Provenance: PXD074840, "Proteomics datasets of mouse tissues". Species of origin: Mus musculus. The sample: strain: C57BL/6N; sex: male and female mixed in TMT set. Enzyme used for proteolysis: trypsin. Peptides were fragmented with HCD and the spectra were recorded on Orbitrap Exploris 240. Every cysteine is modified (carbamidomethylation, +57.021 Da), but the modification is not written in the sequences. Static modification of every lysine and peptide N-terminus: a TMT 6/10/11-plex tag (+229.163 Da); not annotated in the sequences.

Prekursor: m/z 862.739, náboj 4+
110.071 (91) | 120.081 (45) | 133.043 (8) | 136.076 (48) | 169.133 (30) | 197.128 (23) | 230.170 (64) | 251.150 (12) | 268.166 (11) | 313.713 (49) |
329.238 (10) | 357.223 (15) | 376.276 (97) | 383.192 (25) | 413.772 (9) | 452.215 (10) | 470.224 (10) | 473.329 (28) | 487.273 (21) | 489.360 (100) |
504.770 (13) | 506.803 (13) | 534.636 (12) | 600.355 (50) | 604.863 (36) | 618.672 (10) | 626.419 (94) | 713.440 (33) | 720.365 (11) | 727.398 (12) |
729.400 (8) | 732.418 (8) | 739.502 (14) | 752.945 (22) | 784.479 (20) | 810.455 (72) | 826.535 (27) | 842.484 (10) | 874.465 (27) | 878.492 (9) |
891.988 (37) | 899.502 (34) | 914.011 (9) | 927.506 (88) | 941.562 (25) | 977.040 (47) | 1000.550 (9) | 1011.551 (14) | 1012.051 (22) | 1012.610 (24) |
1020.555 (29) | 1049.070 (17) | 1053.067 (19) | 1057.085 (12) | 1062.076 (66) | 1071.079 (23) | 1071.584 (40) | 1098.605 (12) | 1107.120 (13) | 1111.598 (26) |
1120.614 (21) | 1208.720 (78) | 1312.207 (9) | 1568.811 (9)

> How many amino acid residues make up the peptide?
26 amino acid residues.

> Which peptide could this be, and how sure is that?
GAEILADTFKDYAVSTVPVADSLHLK (99%)

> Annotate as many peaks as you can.
376.276 -> y1, 489.360 -> y2, 626.419 -> y3, 313.713 -> y3^2, 739.502 -> y4, 826.535 -> y5, 413.772 -> y5^2, 941.562 -> y6, 506.803 -> y7^2, 1208.720 -> y9, 604.863 -> y9^2, 487.273 -> b3, 600.355 -> b4, 713.440 -> b5, 784.479 -> b6, 899.502 -> b7, 1000.550 -> b8, 752.945 -> b10^2, 810.455 -> b11^2, 891.988 -> b12^2, 927.506 -> b13^2, 977.040 -> b14^2, 1020.555 -> b15^2, 1071.079 -> b16^2, 1120.614 -> b17^2, 1011.551 -> b15-H2O^2, 1012.051 -> b15-NH3^2, 1062.076 -> b16-H2O^2, 169.133 -> int. VP-CO, 197.128 -> int. VP, 251.150 -> int. LH, 268.166 -> int. PVA, 383.192 -> int. PVAD, 470.224 -> int. PVADS, 110.071 -> imm. H, 120.081 -> imm. F, 136.076 -> imm. Y, 230.170 -> tag ion, 1071.584 -> b16^2 iso1

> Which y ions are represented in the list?
y1, y2, y3, y4, y5, y6, y7 and y9.

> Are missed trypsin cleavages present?
Missed cleavage count: 1; located after K10.